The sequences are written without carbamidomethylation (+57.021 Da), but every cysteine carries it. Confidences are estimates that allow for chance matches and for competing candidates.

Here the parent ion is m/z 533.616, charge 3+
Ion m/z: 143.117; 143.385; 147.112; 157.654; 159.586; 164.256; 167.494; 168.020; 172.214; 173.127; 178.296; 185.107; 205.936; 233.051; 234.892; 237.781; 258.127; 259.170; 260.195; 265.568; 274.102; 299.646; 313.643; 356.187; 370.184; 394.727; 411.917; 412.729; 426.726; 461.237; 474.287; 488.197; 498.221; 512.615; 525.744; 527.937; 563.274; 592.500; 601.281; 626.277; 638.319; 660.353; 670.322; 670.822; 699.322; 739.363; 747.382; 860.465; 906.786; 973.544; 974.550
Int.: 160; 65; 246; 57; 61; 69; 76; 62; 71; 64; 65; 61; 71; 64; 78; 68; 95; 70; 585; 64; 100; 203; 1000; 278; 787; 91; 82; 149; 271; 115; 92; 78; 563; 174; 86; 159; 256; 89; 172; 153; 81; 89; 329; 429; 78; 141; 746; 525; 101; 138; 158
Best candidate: M[Oxidation]RGHQLLSADVDIK
Confidence: 0.99
Molecular formula: C67H115N21O22S | Monoisotopic mass: 1597.8246 Da | Matched intensity: 70% | Cleavages seen: 8 of 13 | Protein match: Vesicle-fusing ATPase (NSF, P46459) | Residues: 414-427 | Residues whose order the peaks leave open: M1-H4, A9-D10, V11-D12
Fragment matches: y1 at 147.112, y2 at 260.195, int SAD at 274.102, b5^2+ at 313.643, b6^2+ at 370.184, b7^2+ at 426.726, b8-18^2+ at 461.237, y4 at 474.287, b4 at 498.221, p-17^3+ at 527.937, b10^2+ at 563.274, b5 at 626.277, y6 at 660.353, b12^2+ at 670.322, b12^2+ iso1 at 670.822, b6 at 739.363, y7 at 747.382, y8 at 860.465, y9 at 973.544, y9 iso1 at 974.550

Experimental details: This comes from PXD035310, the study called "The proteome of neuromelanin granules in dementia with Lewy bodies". Species sampled: Homo sapiens. The enzyme used for digestion was trypsin. Acquisition details: instrument Orbitrap Fusion Lumos, fragmentation HCD.